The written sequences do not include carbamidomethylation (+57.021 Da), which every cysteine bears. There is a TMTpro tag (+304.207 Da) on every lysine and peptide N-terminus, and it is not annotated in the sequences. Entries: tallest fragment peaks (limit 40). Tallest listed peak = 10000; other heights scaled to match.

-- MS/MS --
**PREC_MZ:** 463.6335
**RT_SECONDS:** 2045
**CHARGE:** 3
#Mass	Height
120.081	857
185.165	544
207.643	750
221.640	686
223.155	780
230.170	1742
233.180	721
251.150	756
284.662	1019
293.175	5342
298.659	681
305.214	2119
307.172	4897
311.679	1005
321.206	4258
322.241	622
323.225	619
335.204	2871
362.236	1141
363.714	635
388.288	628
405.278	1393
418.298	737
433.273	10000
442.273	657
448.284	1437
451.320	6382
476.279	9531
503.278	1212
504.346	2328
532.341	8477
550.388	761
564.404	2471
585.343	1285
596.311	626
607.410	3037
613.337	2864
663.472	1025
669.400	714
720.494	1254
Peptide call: QVHLGVK - confident, 99%
Elemental formula: C51[13C]14H111N13[15N]4O15; Calculated mass: 1387.8797 Da; Precursor mass error: -0.7 ppm; Bond coverage: 6 of 6; Taxon: Rattus norvegicus
Ion assignments: 451.32: y1, 550.39: y2, 607.41: y3, 720.49: y4, 433.27: b1, 532.34: b2, 669.40: b3, 335.20: b3++, 405.28: a1, 504.35: a2, 223.16: int(HL-CO), 251.15: int(HL), 305.21: intact tag

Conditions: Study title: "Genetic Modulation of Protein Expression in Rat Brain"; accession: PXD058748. The sample is from Rattus norvegicus. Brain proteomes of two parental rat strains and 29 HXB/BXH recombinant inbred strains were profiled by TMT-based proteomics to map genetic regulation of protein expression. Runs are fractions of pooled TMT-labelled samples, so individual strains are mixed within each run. Sample details: material: whole brain. Digestion: trypsin. Data were collected with HCD fragmentation on Orbitrap Fusion.